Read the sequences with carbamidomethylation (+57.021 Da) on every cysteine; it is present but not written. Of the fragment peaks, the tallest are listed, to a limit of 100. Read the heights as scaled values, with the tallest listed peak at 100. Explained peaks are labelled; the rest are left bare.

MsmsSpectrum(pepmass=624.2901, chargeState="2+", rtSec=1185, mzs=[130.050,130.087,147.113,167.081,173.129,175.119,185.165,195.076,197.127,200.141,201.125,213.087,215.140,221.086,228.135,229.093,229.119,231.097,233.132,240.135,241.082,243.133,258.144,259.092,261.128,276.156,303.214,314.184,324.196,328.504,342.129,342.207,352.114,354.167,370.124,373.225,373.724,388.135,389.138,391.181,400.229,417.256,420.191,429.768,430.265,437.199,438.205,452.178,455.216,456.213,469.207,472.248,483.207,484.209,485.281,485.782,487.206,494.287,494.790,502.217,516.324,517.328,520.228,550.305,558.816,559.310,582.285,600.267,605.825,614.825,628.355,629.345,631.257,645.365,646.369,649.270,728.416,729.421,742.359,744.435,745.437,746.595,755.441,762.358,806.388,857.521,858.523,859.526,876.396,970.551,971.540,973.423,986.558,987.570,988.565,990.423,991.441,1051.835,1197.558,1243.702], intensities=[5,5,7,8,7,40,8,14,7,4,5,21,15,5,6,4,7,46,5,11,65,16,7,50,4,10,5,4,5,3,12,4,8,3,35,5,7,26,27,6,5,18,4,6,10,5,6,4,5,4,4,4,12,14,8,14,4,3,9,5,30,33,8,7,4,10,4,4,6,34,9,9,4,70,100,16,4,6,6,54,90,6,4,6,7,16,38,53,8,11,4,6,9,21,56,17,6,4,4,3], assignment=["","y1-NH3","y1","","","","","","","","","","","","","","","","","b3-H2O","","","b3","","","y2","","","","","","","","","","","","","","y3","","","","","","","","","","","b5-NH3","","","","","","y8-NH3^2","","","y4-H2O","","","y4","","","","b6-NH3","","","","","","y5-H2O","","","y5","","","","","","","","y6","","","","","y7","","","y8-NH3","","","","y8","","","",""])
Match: GSINNLEEDEK
Confidence: strong
Other possibilities: -
Molecular formula: C50H82N14O23
Order not shown by the fragments: G1-I3
Another precursor seems to contribute: EEELVEVNKR/2 at m/z 622.83, with y1 175.119, b2 259.092, y2 303.214, b3 388.135, y3 417.256, y4 516.324, y5 645.365, y6 744.435, y7 857.521, y8 986.558

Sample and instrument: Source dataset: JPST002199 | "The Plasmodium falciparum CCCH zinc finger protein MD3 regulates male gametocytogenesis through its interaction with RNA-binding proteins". The proteins had been digested by trypsin. Fragmentation used: HCD.